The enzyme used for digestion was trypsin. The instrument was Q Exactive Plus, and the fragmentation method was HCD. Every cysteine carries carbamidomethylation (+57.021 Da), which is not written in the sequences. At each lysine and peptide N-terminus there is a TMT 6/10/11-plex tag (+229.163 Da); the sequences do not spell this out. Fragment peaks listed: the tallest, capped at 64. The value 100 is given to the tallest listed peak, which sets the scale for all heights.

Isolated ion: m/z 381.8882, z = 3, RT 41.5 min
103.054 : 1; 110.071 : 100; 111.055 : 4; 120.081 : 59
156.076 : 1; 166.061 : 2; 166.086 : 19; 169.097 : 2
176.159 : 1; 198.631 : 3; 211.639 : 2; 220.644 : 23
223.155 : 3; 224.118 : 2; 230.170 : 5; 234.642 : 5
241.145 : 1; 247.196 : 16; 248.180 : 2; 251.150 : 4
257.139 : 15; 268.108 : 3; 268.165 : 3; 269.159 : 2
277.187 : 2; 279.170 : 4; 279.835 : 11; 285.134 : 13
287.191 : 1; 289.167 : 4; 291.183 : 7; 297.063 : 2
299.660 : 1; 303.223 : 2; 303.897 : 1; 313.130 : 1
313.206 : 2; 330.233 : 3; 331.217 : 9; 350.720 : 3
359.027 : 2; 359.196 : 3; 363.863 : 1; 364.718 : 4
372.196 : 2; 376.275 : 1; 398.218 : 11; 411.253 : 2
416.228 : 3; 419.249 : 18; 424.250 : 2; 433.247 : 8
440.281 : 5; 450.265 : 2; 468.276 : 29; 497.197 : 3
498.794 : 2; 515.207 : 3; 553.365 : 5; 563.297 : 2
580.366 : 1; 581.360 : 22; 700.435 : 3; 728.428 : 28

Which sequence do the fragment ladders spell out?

The precursor at m/z 381.8882, charge 3+, has a neutral mass of 1142.643 Da.

From the C-terminus, the y series, with water plus one proton (19.018) as its origin:
y1 166.086: +147.068 = F
y2 279.170: +113.084 = L/I
y3 416.228: +137.058 = H
y4 563.297: +147.069 = F
Remaining mass between the last y ion and MH+: 580.35 = an open gap

b ions: N-terminus first, starting mass one proton (1.007):
b1 331.217: +330.210 = T with the terminal +229.16
b2 468.276: +137.059 = H
b3 581.360: +113.084 = L/I
b4 728.428: +147.068 = F
Gap between the last b ion and the whole peptide (MH+, less water): 397.21 = an open gap

Match = THIFHLF, mass (calc.) = 1142.644 Da. Caveat: nothing in these steps tells L from I.

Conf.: almost certain, 98%
Fragment annotation: immonium H (110.071) | immonium F (120.081) | y1 (166.086) | internal HI-CO (223.155) | whole tag (230.170) | b2²⁺ (234.642) | internal HI (251.150) | internal FH-CO (257.139) | y2 (279.170) | internal FH (285.134) | b3²⁺ (291.183) | a1 (303.223) | b1 (331.217) | b4²⁺ (364.718) | y3-H2O (398.218) | y3 (416.228) | b5²⁺ (433.247) | a2 (440.281) | b2-H2O (450.265) | b2 (468.276) | a3 (553.365) | y4 (563.297) | b3 (581.360) | a4 (700.435) | b4 (728.428)